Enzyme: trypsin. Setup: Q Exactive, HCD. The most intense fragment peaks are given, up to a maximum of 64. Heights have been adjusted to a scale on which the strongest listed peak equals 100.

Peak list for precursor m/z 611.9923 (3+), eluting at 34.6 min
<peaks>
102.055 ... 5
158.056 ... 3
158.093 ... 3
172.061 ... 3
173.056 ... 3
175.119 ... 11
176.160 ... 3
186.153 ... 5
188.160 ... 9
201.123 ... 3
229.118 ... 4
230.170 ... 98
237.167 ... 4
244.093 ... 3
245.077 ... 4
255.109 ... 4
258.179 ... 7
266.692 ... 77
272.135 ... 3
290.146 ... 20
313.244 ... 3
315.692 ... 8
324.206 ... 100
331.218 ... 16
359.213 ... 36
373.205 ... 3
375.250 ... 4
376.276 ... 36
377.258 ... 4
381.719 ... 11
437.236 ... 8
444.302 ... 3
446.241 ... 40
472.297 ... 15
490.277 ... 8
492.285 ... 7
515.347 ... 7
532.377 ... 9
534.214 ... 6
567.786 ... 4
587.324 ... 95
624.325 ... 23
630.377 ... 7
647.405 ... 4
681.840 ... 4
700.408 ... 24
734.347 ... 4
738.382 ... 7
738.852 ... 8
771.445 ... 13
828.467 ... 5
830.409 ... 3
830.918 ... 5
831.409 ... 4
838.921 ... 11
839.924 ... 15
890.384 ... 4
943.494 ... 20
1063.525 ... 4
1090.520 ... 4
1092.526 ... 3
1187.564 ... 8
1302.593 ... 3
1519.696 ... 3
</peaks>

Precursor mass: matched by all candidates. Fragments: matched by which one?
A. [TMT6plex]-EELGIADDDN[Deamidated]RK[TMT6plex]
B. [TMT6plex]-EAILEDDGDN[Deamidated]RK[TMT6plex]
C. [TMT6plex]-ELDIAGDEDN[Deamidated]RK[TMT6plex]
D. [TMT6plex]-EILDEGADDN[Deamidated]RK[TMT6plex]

Final answer: C, [TMT6plex]-ELDIAGDEDN[Deamidated]RK[TMT6plex]. b and y ions that find a matching peak: 12 for A, 10 for B, 21 for C and 14 for D.

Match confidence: 99%
Annotation:
- 102.055: imm. E
- 173.056: int GD
- 201.123: int LD-CO
- 229.118: int LD
- 230.170: whole tag
- 244.093: int AGD
- 245.077: int DE
- 258.179: y2-NH3^2
- 266.692: y2^2
- 272.135: int N[Deamidated]R
- 315.692: y3-NH3^2
- 324.206: y3^2
- 331.218: a1
- 359.213: b1
- 373.205: y4-NH3^2
- 376.276: y1
- 381.719: y4^2
- 437.236: y5-H2O^2
- 444.302: a2
- 446.241: y5^2
- 472.297: b2
- 515.347: y2-NH3
- 532.377: y2
- 567.786: y8^2
- 587.324: b3
- 624.325: y9^2
- 630.377: y3-NH3
- 647.405: y3
- 681.840: y10^2
- 700.408: b4
- 738.382: y11^2
- 771.445: b5
- 828.467: b6
- 943.494: b7
- 1063.525: y7
- 1187.564: b9
- 1302.593: b10